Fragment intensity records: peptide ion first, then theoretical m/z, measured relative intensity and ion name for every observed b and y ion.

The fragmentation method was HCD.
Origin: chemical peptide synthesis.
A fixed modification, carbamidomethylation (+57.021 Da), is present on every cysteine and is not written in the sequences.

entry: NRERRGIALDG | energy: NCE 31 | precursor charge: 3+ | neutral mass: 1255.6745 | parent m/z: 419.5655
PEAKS
191.0663 (55) = y2+
271.1513 (8) = b2+
356.7017 (5) = b5++
385.2124 (15) = b6++
400.1939 (15) = b3+
429.2512 (10) = y8++
441.7545 (35) = b7++
477.2730 (100) = b8++
493.7725 (3) = y9++
533.8151 (38) = b9++
591.3286 (12) = b10++

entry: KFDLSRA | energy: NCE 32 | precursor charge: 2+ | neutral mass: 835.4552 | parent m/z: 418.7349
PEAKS
246.1561 (1) = y2+
276.1707 (2) = b2+
333.1881 (6) = y3+
391.1976 (2) = b3+
446.2722 (43) = y4+
561.2991 (64) = y5+
708.3675 (100) = y6+

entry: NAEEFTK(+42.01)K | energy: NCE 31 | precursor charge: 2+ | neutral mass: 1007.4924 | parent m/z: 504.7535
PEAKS
147.1128 (36) = y1+
186.0873 (75) = b2+
283.1708 (2) = y4++
315.1299 (39) = b3+
317.2183 (60) = y2+
418.2660 (67) = y3+
444.1725 (5) = b4+
565.3344 (67) = y4+
694.3770 (100) = y5+
823.4196 (94) = y6+
894.4567 (18) = y7+

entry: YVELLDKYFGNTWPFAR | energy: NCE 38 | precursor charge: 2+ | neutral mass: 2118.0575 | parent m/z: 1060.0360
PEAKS
175.1190 (28) = y1+
246.1561 (4) = y2+
263.1390 (100) = b2+
392.1816 (98) = b3+
490.2773 (58) = y4+
505.2657 (23) = b4+
676.3566 (23) = y5+
733.3767 (2) = b6+
777.4042 (13) = y6+
891.4471 (9) = y7+
948.4686 (46) = y8+
1024.5350 (6) = b8+
1095.5370 (66) = y9+
1258.6003 (65) = y10+
1386.6953 (36) = y11+
1501.7223 (33) = y12+
1614.8064 (11) = y13+

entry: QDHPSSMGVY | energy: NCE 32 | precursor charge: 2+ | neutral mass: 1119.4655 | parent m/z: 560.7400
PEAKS
182.0812 (100) = y1+
244.0928 (1) = b2+
281.1496 (6) = y2+
283.1219 (2) = b5++
326.6379 (2) = b6++
381.1517 (25) = b3+
420.6689 (5) = b8++
565.2365 (2) = b5+
652.2686 (8) = b6+
783.3090 (8) = b7+
840.3305 (88) = b8+
939.3989 (23) = b9+

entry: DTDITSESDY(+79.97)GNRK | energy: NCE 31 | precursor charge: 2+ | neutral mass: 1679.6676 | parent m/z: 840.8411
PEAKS
217.0819 (8) = b2+
303.2139 (5) = y2+
332.1089 (83) = b3+
445.1929 (16) = b4+
474.2783 (17) = y4+
546.2406 (22) = b5+
568.2244 (19) = y9++
618.7482 (40) = y10++
675.2903 (31) = y11++
717.3080 (30) = y5+
732.8038 (26) = y12++
783.3276 (19) = y13++
832.3349 (31) = y6+
919.3669 (40) = y7+
1048.4095 (32) = y8+
1135.4415 (71) = y9+
1236.4893 (100) = y10+
1349.5732 (8) = y11+

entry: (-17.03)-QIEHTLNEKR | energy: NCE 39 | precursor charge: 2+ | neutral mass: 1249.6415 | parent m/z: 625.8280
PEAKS
175.1190 (63) = y1+
225.1234 (6) = b2+
303.2139 (66) = y2+
354.1660 (2) = b3+
432.2565 (9) = y3+
449.2487 (21) = y7++
491.2249 (37) = b4+
513.7700 (3) = y8++
546.2994 (35) = y4+
592.2725 (20) = b5+
659.3835 (65) = y5+
705.3566 (5) = b6+
760.4312 (100) = y6+
819.3995 (7) = b7+
897.4901 (20) = y7+
948.4421 (5) = b8+
1026.5327 (5) = y8+